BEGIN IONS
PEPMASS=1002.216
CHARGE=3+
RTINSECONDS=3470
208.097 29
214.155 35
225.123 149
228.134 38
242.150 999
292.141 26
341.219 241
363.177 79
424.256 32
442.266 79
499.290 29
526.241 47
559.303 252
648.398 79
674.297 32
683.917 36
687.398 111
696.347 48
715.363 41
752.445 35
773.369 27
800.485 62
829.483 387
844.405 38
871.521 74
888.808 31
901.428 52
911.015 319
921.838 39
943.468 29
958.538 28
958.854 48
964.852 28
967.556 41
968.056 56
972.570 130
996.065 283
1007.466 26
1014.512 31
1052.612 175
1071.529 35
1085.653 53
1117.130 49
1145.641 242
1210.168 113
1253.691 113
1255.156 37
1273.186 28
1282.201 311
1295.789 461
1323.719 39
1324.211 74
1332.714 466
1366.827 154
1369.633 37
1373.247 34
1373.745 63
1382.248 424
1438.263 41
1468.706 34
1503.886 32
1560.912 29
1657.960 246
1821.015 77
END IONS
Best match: IQVTGSEGELGIYPGHAPLLTAIKPGMVR
Estimated probability: 0.99
Alternative assignments: none
Modifications: none | Molecular formula: C135H222N36O39S | Explained intensity: 93% | Backbone bonds with an ion: 22 of 28 | Protein: ATP synthase epsilon chain (atpC, Q7NA95) | Measured neutral mass: 3003.626 Da
Annotated peaks:
214.155 a2
225.123 b2-NH3
228.134 internal QV
242.150 b2
292.141 internal PGH
341.219 b3
363.177 internal PGHA
424.256 b4-H2O
442.266 b4
499.290 b5
559.303 y5
648.398 y12++
683.917 y13++
687.398 y6
715.363 b7
752.445 y14++
800.485 y7
829.483 y16++
871.521 y8
888.808 y26+++
901.428 b9
911.015 y17++
921.838 y27+++
967.556 y18++
968.056 y18++ M+1
972.570 y9
996.065 y19++
1014.512 b10
1052.612 y20++
1071.529 b11
1085.653 y10
1117.130 y21++
1145.641 y22++
1210.168 y23++
1253.691 y24++
1273.186 y25-H2O++
1282.201 y25++
1295.789 y12
1323.719 y26-H2O++
1324.211 y26-NH3++
1332.714 y26++
1366.827 y13
1373.247 y27-H2O++
1373.745 y27-NH3++
1382.248 y27++
1503.886 y14
1560.912 y15
1657.960 y16
1821.015 y17

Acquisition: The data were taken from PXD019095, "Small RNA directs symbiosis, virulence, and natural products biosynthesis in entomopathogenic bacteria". Organism(s): Photorhabdus laumondii. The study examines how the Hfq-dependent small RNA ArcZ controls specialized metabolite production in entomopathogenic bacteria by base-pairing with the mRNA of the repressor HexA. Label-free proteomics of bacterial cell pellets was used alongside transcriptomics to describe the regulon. Digest: trypsin. Acquisition instrument: Q Exactive.